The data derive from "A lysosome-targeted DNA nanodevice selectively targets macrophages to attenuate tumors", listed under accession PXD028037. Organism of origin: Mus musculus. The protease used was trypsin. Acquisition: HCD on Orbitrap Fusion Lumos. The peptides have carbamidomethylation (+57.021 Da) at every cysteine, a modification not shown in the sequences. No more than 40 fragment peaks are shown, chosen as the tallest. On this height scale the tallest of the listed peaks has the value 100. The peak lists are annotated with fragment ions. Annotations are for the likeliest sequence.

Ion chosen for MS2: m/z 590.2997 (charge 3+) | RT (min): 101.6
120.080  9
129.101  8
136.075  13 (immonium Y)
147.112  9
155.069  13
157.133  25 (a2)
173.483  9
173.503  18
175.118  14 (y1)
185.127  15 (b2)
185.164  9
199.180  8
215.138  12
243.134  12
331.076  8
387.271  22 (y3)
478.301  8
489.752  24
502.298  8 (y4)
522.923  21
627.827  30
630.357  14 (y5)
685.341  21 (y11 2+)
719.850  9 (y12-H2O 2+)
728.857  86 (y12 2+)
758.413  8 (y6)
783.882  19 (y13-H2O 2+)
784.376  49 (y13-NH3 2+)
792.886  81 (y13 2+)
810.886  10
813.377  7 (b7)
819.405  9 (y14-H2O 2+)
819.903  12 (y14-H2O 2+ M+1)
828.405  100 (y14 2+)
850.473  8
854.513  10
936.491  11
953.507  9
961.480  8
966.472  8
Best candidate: IAQSDYIPTQQDVLR, carrying a sodium ion in place of a proton (+21.982 Da) at an undetermined site
Assignment confidence: probable, 90%
Protein match: Guanine nucleotide-binding protein G(i) subunit alpha-2 (Gnai2, P08752); Residues: 163-177